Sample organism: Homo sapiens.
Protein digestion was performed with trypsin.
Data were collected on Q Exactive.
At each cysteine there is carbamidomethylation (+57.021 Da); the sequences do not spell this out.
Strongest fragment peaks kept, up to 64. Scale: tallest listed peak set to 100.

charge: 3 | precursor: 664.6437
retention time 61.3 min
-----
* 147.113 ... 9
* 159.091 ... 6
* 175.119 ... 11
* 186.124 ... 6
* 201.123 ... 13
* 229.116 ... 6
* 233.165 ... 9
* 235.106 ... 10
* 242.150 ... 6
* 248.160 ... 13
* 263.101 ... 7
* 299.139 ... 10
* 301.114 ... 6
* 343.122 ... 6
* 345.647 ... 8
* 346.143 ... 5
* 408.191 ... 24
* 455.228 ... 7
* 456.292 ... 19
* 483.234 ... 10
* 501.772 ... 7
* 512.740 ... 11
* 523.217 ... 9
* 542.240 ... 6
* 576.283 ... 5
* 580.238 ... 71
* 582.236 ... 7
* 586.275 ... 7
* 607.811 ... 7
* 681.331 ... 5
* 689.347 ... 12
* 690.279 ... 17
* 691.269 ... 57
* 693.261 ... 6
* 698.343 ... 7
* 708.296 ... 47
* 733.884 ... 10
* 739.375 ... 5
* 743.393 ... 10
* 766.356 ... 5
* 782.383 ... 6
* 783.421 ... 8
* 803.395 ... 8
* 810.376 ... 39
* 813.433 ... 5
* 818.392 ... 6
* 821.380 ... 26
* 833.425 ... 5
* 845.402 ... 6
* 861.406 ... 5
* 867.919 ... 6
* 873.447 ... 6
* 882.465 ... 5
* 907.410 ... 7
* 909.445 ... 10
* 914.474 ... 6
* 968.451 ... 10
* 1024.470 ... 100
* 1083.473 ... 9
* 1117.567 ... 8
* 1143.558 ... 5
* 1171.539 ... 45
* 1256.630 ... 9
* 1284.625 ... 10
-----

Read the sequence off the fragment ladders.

The precursor has m/z 664.6437 and charge 3+, which gives a neutral mass of 1990.909 Da.

y-ion series, C-terminus onward, starting at 19.018 (water plus a proton):
y1 147.113: +128.095 = K
y2 248.160: +101.047 = T
y3 408.191: +160.031 = C(+57.02)
y4 523.217: +115.026 = D
y5 580.238: +57.021 = G
y6 708.296: +128.058 = Q
y7 821.380: +113.084 = L/I
y8 968.451: +147.071 = F
y9 1083.473: +115.022 = D
Last y -> MH+ (whole peptide): 908.44 = an open gap

With a proton (1.007) as the starting point, the b ladder from the N-terminus reads:
b? 483.234: +482.227 = an open gap
b? 681.331: +198.097 = a gap, perhaps P + T
b? 810.376: +129.045 = E
b? 909.445: +99.069 = V
b? 1024.470: +115.025 = D
b? 1171.539: +147.069 = F
b? 1284.625: +113.086 = L/I

Combined: <482.227><198.097>EVDFLQGDCTK. These steps give only the mass of each gap. Read L as L or I.

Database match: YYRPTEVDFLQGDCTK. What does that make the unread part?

Gap 482.227 -> YYR (482.228)
Gap 198.097 -> PT (198.100)
Its calculated mass is 1990.909 Da, and the precursor gives 1990.909.

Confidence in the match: 0.99
Ions assigned:
- y1, 147.11
- y2, 248.16
- y3, 408.19
- y4, 523.22
- y5, 580.24
- y6, 708.30
- y7, 821.38
- y8, 968.45
- y9, 1083.47
- y9++, 542.24
- b3, 483.23
- b5, 681.33
- b6, 810.38
- b7, 909.45
- b7++, 455.23
- b8, 1024.47
- b8++, 512.74
- b9, 1171.54
- b9++, 586.28
- b10, 1284.63
- y6-NH3, 691.27
- y6-H2O++, 345.65
- y6-NH3++, 346.14
- a2, 299.14
- a6, 782.38
- a10, 1256.63
- internal-EV-CO, 201.12
- internal-EV, 229.12
- internal-DF-CO, 235.11
- internal-LQ, 242.15
- internal-DF, 263.10
- internal-QGD, 301.11